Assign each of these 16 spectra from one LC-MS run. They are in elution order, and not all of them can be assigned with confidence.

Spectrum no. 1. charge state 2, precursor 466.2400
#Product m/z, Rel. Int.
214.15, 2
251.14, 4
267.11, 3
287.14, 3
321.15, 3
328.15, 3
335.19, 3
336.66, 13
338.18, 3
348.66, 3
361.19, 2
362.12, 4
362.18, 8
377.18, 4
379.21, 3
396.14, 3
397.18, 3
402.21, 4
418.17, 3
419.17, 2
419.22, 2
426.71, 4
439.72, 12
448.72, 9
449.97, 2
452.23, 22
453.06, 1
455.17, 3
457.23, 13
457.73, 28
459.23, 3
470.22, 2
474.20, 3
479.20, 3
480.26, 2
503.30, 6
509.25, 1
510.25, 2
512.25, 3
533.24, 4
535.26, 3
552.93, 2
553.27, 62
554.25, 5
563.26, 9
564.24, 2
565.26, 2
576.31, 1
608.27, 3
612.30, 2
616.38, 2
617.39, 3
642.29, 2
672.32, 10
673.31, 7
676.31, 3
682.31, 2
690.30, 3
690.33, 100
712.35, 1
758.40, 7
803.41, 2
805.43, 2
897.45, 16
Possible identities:
1) QIHTNYR (0.99)
Modified residues: none
Formula: C40H62N14O12
Calculated mass: 930.4672 Da
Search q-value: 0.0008
Peak labels:
ion	m/z
a(2)	214.15
y(2)-NH3	321.15
y(5)-H2O++	336.66
y(2)	338.18
b(3)-H2O	361.19
b(3)-NH3	362.18
b(3)	379.21
y(6)++	402.21
y(3)	452.23
parent-H2O++	457.23
parent-NH3++	457.73
b(4)	480.26
y(4)-H2O	535.26
y(4)	553.27
y(5)-H2O	672.32
y(5)-NH3	673.31
y(5)	690.33
y(6)	803.41

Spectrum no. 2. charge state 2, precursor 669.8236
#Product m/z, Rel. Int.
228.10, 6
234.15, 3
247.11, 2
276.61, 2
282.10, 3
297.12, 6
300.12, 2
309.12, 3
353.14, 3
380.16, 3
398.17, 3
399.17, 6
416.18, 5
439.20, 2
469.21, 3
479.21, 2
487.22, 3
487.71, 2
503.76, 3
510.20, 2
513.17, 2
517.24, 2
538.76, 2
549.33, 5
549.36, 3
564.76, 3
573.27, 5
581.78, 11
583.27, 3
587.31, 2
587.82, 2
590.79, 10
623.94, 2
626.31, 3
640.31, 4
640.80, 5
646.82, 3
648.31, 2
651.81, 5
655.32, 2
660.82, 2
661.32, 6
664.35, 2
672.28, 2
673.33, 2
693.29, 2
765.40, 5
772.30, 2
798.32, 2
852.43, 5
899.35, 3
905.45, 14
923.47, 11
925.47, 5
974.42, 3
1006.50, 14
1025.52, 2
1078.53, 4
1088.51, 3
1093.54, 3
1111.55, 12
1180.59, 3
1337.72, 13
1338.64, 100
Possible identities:
1) SASST[-18.0106]ASTDTTLSK (0.45)
2) SAS[-18.0106]STASTDTTLSK (0.35)
Positional isomers that this scan does not fully resolve.
Peak labels (first sequence):
ion	m/z
b(3)-H2O	228.10
y(2)	234.15
b(5)-H2O	398.17
b(5)	416.18
b(6)-H2O	469.21
b(6)	487.22
y(10)++	503.76
y(11)-NH3++	538.76
y(5)	549.33
y(12)-H2O++	581.78
y(12)++	590.79
y(13)++	626.31
parent-H2O++	660.82
parent-NH3++	661.32
y(6)	664.35
y(7)	765.40
b(9)-H2O	772.30
y(8)	852.43
y(9)-H2O	905.45
y(9)	923.47
b(11)-H2O	974.42
y(10)	1006.50
y(11)	1093.54
y(12)	1180.59
parent	1338.64

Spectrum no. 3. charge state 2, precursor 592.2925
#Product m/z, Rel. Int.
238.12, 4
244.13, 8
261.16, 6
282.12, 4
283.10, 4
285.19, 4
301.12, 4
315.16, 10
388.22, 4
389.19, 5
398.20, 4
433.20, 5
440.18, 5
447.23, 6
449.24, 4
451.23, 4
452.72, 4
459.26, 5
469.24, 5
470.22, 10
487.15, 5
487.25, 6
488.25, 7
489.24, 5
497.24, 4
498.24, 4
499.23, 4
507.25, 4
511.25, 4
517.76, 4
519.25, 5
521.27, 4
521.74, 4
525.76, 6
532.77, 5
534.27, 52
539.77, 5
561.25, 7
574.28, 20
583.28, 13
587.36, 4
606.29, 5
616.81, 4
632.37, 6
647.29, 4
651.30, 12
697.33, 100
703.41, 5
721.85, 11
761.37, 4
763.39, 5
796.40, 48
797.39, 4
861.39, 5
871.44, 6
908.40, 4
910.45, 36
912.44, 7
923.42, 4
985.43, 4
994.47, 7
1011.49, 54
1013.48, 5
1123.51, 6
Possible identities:
1) ATTNVYSWNK (0.99)
Modified residues: none
Formula: C53H78N14O17
Calculated mass: 1182.5669 Da
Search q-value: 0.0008
Peak labels:
ion	m/z
y(2)-NH3	244.13
y(2)	261.16
y(3)	447.23
a(5)	459.26
b(5)-H2O	469.24
b(5)-NH3	470.22
b(5)	487.25
y(8)-H2O++	497.24
y(4)	534.27
parent-H2O++	583.28
y(5)	697.33
y(6)	796.40
y(7)	910.45
b(8)	923.42
y(8)-NH3	994.47
y(8)	1011.49

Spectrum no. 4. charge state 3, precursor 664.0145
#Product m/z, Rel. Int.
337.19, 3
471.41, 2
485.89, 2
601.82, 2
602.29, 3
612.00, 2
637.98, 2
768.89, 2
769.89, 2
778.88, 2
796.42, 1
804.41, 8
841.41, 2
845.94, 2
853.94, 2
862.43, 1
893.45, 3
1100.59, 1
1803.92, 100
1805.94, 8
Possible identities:
1) SVPVASTFTPSKGNAQGVDK (0.90)
Modified residues: none
Formula: C86H140N24O30
Calculated mass: 1989.0167 Da
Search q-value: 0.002
Peak labels:
ion	m/z
b(12)++	601.82
y(15)++	768.89
y(16)++	804.41
y(17)++	853.94
y(18)-H2O++	893.45
y(11)	1100.59
y(18)	1803.92

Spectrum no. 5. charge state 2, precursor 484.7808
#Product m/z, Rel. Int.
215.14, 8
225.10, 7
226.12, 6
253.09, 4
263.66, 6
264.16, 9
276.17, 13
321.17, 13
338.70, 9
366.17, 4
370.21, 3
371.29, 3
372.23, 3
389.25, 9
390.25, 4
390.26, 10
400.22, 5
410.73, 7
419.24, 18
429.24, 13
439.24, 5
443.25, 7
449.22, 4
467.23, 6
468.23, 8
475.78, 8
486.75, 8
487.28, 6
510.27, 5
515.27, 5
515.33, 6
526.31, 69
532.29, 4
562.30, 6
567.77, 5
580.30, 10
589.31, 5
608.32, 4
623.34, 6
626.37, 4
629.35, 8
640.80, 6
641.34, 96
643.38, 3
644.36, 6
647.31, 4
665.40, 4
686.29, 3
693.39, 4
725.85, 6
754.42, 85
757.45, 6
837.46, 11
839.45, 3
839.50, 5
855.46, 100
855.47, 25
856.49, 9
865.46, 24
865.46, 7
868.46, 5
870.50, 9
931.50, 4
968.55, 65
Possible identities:
1) ITLDHITR (0.95)
Modified residues: none
Formula: C42H73N13O13
Calculated mass: 967.5451 Da
Peak labels:
ion	m/z
b(2)	215.14
internal DH-CO	225.10
internal DH	253.09
y(4)++	263.66
y(2)	276.17
y(5)++	321.17
internal LDH	366.17
y(3)-NH3	372.23
y(3)	389.25
y(7)-H2O++	419.24
b(4)	443.25
internal TLDH	467.23
parent-H2O++	475.78
y(4)	526.31
b(5)-H2O	562.30
b(5)	580.30
y(5)-H2O	623.34
y(5)	641.34
b(6)	693.39
y(6)	754.42
y(7)-H2O	837.46
y(7)	855.47
parent	968.55

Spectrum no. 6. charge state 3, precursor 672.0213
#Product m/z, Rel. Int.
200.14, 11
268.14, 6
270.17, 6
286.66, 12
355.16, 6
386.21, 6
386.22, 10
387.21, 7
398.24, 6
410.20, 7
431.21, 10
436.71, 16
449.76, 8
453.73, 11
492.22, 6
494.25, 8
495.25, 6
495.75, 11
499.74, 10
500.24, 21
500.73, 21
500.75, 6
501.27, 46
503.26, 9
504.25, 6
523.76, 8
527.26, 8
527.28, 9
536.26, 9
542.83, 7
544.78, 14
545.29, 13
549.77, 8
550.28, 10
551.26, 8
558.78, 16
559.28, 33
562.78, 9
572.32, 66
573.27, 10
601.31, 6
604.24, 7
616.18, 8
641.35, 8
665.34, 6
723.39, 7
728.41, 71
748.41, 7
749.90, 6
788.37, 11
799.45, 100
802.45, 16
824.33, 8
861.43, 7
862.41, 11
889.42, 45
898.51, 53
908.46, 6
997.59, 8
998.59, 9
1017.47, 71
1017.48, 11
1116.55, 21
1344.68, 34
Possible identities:
1) TQRPDGYAQVVAGVAPTQR (0.90)
Modified residues: none
Formula: C86H140N28O28
Calculated mass: 2013.0392 Da
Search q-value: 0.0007
Peak labels:
ion	m/z
y(5)++	286.66
b(3)	386.22
internal AQVV	398.24
y(9)++	449.76
b(9)-H2O++	500.24
b(9)-NH3++	500.73
y(4)	501.27
b(10)-H2O++	549.77
b(10)++	558.78
y(5)	572.32
y(7)	728.41
y(8)	799.45
a(8)	861.43
b(8)	889.42
y(9)	898.51
y(10)	997.59
y(10) 13C	998.59
b(9)	1017.48
b(10)	1116.55

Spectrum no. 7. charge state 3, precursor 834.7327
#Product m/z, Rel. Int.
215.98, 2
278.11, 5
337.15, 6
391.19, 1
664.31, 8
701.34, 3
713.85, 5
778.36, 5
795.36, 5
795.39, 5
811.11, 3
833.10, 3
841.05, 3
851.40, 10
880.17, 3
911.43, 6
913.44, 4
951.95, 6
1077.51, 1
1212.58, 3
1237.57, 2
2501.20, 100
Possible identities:
1) AGANYNINEKHN[+0.9840]VYVNAGFYSR (0.35)
2) AGANYN[+0.9840]INEKHNVYVNAGFYSR (0.05)
3) AGANYNIN[+0.9840]EKHNVYVNAGFYSR (0.05)
4) AGAN[+0.9840]YNINEKHNVYVNAGFYSR (0.05)
Positional isomers that this scan does not fully resolve.
Peak labels (first sequence):
ion	m/z
b(12)++	664.31
b(13)++	713.85
b(14)++	795.36
y(8)	913.44
b(11)	1212.58

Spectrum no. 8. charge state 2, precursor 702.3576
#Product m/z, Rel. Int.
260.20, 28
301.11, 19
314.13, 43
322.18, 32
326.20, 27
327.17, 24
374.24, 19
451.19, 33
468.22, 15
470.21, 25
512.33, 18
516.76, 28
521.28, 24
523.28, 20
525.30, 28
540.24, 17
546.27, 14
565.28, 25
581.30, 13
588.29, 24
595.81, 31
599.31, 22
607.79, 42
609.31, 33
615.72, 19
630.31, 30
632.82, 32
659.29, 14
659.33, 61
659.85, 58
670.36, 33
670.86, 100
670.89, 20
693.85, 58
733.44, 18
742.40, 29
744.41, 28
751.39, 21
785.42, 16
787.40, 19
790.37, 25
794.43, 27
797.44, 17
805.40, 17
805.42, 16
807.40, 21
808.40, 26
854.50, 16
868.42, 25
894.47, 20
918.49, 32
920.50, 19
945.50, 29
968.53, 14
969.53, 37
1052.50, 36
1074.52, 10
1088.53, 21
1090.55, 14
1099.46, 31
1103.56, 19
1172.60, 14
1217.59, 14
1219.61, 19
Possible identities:
1) SVNANLFHM[+15.9949]NLK (0.99)
Modified residues: oxidation on M9
Formula: C61H98N18O18S
Calculated mass: 1402.7027 Da
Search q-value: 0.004
Peak labels:
ion	m/z
y(2)	260.20
y(3)	374.24
b(5)-H2O	468.22
y(8)++	516.76
y(4)	521.28
b(6)-H2O	581.30
b(6)	599.31
y(10)++	609.31
parent-CH4SO++	670.36
parent-NH3++	693.85
y(6)	805.40
y(7)	918.49
y(8)-CH4SO	968.53
y(9)	1103.56
y(10)	1217.59

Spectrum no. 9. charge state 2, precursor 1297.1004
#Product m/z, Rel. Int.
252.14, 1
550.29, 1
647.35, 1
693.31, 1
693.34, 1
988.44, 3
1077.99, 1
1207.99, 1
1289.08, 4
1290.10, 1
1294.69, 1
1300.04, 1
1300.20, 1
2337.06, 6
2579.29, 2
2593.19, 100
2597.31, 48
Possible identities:
1) QQPDQIYN[+0.9840]GANDDASGVTAVAQMAK (0.50)
2) QQPDQ[+0.9840]IYNGANDDASGVTAVAQMAK (0.05)
Positional isomers that this scan does not fully resolve.
Peak labels (first sequence):
ion	m/z
y(6)	647.35
b(6)-NH3	693.31
b(8)	988.44
y(23)	2337.06
parent	2593.19

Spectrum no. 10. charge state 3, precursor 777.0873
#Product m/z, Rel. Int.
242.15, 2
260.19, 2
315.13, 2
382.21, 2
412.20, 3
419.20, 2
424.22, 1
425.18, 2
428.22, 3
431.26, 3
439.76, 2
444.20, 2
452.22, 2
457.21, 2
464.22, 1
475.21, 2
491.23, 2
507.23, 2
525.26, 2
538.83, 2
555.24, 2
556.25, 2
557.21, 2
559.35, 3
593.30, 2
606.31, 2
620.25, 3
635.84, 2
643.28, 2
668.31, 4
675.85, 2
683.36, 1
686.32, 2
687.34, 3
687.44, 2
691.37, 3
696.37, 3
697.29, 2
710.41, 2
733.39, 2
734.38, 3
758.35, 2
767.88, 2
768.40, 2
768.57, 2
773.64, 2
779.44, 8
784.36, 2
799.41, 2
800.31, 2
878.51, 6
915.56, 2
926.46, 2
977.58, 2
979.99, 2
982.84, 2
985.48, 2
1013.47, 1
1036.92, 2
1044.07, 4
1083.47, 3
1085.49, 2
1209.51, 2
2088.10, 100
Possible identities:
1) LQPESQNLNEVVVVGYGVQKK picked at isotope +1 (0.35)
2) LQPESQN[+0.9840]LNEVVVVGYGVQKK (0.15)
3) LQPESQNLN[+0.9840]EVVVVGYGVQKK (0.15)
4) LQ[+0.9840]PESQNLNEVVVVGYGVQKK (0.10)
Peak labels (first sequence):
ion	m/z
b(2)	242.15
y(8)++	439.76
y(10)++	538.83
y(5)	559.35
y(7)	779.44
y(8)	878.51
y(9)	977.58
y(19)++	1044.07

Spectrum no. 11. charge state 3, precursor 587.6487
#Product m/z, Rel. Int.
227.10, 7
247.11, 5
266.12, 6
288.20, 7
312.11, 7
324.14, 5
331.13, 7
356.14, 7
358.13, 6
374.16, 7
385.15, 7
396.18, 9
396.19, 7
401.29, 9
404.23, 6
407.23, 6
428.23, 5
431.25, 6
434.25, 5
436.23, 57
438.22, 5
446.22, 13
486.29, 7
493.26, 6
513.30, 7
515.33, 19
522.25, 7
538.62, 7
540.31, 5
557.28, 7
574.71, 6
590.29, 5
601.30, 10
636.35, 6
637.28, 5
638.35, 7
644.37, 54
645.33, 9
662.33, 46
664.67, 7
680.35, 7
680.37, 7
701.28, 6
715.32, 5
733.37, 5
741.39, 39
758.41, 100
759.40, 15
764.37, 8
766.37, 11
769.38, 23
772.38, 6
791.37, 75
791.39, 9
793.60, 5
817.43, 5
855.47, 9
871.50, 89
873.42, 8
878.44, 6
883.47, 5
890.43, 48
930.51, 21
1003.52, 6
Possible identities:
1) HQGLPQ[+0.9840]EVLNENLLR (0.95)
Modified residues: deamidation on Q6
Formula: C76H125N23O25
Calculated mass: 1759.9217 Da
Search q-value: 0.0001
Peak labels:
ion	m/z
internal PQ[+0.9840]	227.10
y(2)	288.20
internal PQ[+0.9840]E	356.14
y(3)	401.29
b(4)	436.23
b(9)-H2O++	493.26
y(4)	515.33
y(5)	644.37
b(6)	662.33
y(6)-NH3	741.39
y(6)	758.41
b(7)	791.37
y(7)	871.50
b(8)	890.43
b(9)	1003.52

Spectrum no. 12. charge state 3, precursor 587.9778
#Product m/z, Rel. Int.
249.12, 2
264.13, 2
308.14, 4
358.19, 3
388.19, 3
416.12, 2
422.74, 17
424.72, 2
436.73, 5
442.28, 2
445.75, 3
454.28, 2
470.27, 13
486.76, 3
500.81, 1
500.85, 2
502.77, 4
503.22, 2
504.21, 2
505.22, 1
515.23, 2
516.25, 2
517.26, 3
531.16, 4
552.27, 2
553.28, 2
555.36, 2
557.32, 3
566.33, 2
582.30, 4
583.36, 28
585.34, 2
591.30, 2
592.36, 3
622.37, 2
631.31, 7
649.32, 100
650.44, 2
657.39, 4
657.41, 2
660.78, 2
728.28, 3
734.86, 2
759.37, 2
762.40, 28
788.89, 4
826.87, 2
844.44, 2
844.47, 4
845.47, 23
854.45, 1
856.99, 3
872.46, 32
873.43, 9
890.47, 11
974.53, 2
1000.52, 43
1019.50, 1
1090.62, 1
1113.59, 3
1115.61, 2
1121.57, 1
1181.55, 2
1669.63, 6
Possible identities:
1) RAELIGS[-18.0106]YQLPFEEK (0.35)
Peak labels:
ion	m/z
b(8)++	436.73
a(4)	442.28
b(4)	470.27
y(4)	552.27
a(5)	555.36
b(5)-NH3	566.33
parent-NH3+++	582.30
b(5)	583.36
b(6)-H2O	622.37
y(5)-H2O	631.31
y(5)	649.32
y(6)	762.40
a(8)	844.47
b(8)-H2O	854.45
b(8)	872.46
y(7)-NH3	873.43
y(7)	890.47
b(9)	1000.52
b(10)	1113.59

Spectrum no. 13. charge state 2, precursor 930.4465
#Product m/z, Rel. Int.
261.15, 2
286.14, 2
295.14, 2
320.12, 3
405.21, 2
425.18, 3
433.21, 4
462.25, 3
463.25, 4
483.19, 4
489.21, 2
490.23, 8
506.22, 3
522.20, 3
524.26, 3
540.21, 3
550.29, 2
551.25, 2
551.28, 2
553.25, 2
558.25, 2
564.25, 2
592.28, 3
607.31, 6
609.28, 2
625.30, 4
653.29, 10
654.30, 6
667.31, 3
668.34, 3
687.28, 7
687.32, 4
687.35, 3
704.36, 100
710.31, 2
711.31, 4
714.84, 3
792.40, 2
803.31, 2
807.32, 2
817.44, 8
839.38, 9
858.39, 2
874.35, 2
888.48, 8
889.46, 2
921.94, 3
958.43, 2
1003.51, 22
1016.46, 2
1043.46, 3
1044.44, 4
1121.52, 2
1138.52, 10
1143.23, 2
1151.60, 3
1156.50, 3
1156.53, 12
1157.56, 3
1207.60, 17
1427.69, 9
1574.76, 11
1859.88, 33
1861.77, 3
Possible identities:
1) GIDFGYGFDALPGSTTNK (0.99)
Modified residues: none
Formula: C84H122N20O28
Calculated mass: 1858.8737 Da
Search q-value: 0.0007
Peak labels:
ion	m/z
y(2)	261.15
b(3)	286.14
internal DFG	320.12
a(4)	405.21
b(4)	433.21
y(4)	463.25
internal DFGY	483.19
b(5)	490.23
y(5)	550.29
internal PGSTTN	558.25
y(6)	607.31
a(6)	625.30
b(6)	653.29
y(7)-NH3	687.32
y(7)	704.36
b(7)	710.31
y(8)	817.44
b(8)-H2O	839.38
y(9)	888.48
parent-NH3++	921.94
y(10)	1003.51
b(10)	1043.46
b(11)-H2O	1138.52
b(11)	1156.53
y(12)	1207.60
y(14)	1427.69
y(15)	1574.76
parent	1859.88

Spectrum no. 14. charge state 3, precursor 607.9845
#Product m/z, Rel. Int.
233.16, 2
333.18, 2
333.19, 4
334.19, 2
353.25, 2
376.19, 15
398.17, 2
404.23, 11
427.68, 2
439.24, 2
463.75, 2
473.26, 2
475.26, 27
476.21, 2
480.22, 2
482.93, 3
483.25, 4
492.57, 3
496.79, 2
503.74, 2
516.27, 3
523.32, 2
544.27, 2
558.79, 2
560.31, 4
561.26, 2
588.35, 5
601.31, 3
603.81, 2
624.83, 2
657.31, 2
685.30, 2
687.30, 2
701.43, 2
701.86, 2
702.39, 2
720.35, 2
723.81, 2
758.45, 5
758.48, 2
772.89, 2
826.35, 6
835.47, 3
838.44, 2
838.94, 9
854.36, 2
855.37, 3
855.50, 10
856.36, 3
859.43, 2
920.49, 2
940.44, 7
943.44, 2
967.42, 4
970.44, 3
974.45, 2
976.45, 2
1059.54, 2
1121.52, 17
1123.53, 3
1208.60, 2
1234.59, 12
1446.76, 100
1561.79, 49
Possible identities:
1) FLDPTEEIPGLIAAGTR with a sodium ion in place of a proton (+21.982 Da); the site is not settled (0.90)
Peak labels:
ion	m/z
a(2)	233.16
y(3)	333.19
b(3)	376.19
y(4)	404.23
y(5)	475.26
y(14)+++	482.93
internal PGLIAA	523.32
y(11)++	560.31
y(6)	588.35
y(12)++	624.83
y(7)	701.43
y(8)	758.45
y(15)-NH3++	772.89
b(7)	854.36
y(9)	855.50
b(8)	967.42
b(10)	1121.52
b(11)	1234.59
y(14)	1446.76
y(15)	1561.79

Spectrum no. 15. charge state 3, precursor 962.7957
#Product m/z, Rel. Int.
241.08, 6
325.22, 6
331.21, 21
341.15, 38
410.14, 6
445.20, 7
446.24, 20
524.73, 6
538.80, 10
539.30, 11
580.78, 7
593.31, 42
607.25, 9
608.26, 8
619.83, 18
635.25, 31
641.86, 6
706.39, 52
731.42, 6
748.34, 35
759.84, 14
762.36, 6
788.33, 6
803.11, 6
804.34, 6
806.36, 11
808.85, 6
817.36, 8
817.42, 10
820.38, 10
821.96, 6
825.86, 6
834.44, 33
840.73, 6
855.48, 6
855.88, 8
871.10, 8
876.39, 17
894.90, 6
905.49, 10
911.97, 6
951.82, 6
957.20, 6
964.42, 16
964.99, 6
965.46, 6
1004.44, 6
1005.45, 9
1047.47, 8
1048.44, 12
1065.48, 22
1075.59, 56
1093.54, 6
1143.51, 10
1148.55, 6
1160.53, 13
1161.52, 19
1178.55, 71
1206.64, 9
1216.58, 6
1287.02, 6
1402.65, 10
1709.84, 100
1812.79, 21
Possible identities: unknown

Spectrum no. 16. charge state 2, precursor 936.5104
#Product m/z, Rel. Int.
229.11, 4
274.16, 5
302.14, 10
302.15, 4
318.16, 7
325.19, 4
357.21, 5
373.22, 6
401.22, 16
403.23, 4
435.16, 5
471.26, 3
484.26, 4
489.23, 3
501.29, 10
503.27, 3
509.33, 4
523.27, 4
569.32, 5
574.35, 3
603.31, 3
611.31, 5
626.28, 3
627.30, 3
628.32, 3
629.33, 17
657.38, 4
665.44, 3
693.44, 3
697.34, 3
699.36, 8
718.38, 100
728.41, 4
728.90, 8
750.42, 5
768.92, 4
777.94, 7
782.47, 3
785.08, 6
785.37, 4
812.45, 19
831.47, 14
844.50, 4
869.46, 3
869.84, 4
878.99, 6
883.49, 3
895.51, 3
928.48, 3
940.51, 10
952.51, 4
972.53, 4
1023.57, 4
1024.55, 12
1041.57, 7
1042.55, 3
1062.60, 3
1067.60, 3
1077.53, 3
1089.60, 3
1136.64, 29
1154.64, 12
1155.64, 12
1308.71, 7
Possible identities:
1) APSSTAALLQTIPGFVVEA (0.90)
Modified residues: none
Formula: C85H138N20O27
Calculated mass: 1871.0040 Da
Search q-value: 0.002
Peak labels:
ion	m/z
internal PGF	302.15
y(3)	318.16
internal PGFV	401.22
y(6)-H2O	603.31
b(8)	699.36
y(7)	718.38
b(9)	812.45
y(8)	831.47
b(10)	940.51
b(11)-H2O	1023.57
b(11)-NH3	1024.55
b(11)	1041.57
y(10)-H2O	1042.55
b(12)-H2O	1136.64
b(12)	1154.64
y(11)-H2O	1155.64
b(14)	1308.71

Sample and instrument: The analysed material came from Flavobacterium johnsoniae. Conditions of this sample: medium: CYE medium. Protease for the digest: trypsin. The instrument in this experiment was timsTOF Pro.